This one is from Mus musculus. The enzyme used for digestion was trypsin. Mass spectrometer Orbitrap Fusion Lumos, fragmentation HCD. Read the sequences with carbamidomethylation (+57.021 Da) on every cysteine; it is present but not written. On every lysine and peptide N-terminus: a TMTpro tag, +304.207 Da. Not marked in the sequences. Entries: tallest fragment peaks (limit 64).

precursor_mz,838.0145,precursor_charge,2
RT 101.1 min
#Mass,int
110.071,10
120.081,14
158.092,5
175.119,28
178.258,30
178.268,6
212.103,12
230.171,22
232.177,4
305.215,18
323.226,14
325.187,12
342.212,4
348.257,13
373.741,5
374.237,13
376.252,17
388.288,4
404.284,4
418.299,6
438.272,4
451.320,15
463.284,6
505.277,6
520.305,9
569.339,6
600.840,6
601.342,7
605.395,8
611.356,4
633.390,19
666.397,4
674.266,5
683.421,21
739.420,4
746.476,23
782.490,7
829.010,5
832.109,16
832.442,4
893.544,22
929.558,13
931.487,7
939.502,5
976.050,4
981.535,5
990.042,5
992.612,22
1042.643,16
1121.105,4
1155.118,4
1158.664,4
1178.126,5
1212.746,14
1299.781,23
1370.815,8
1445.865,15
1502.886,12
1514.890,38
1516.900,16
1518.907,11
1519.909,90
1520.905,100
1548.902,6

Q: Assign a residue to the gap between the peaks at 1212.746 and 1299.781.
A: The observed gap, 87.035, agrees with the residue mass of serine (S), 87.032.

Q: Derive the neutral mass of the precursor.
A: From (m/z − 1.00728) × 2 we get 1674.014 Da.

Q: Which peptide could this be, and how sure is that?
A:
1. ASGLLFVPNILAR, 0.99

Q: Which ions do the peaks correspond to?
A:
ion	m/z
y1	175.119
y6	683.421
y6²⁺	342.212
y7	782.490
y8	929.558
y9	1042.643
y11	1212.746
y12	1299.781
b1	376.252
b2	463.284
b3	520.305
b4	633.390
b5	746.476
b6	893.544
b7	992.612
y1-NH3	158.092
y5-NH3	569.339
y6-NH3	666.397
a1	348.257
a4	605.395
parent-H2O²⁺	829.010
internal PNI	325.187
internal PNIL	438.272
immonium F	120.081
whole tag	305.215